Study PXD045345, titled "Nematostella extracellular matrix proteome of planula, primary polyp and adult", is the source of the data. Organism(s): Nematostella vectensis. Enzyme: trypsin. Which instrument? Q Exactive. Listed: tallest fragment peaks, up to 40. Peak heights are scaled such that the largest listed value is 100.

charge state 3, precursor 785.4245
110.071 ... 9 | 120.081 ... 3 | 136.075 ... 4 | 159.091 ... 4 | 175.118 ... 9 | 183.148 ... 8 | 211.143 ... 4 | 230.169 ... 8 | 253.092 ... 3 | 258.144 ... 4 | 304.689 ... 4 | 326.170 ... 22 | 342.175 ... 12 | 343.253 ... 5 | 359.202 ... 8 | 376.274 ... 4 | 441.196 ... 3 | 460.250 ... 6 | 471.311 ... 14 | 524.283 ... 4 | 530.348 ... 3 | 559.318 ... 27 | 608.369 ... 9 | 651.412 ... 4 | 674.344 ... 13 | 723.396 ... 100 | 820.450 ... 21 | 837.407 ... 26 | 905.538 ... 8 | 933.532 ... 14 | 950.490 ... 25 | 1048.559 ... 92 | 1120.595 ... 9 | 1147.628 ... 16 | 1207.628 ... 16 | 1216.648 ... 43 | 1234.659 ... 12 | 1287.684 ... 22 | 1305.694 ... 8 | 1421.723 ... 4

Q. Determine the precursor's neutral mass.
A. Evaluating 3 × (m/z − 1.00728) gives 2353.252 Da.

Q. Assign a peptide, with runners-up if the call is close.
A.
1) [+229.1629]-IQHDPLDVSAVIYDVTPSR | firm, 99%

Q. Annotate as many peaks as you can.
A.
175.12  y1
359.20  y3
460.25  y4
559.32  y5
674.34  y6
837.41  y7
950.49  y8
1120.60  y10
1207.63  y11
1421.72  y13
343.25  b1
471.31  b2
608.37  b3
304.69  b3^2+
723.40  b4
820.45  b5
933.53  b6
1048.56  b7
1147.63  b8
1234.66  b9
1305.69  b10
342.18  y3-17
1216.65  b9-18
1287.68  b10-18
905.54  a6
183.15  PL-28 internal
211.14  PL internal
253.09  HD internal
258.14  VSA internal
326.17  DPL internal
441.20  DPLD internal
110.07  immonium H
136.08  immonium Y
230.17  intact tag

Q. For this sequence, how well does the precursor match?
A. m/z calculated: 785.4233. Resulting error: +1.5 ppm.

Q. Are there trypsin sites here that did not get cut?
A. None were missed.

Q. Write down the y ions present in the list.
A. y1, y3, y4, y5, y6, y7, y8, y10, y11 and y13.

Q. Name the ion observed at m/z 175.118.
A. m/z: 175.118 | Ion: y1 | Description: the last residue (R), charge 1+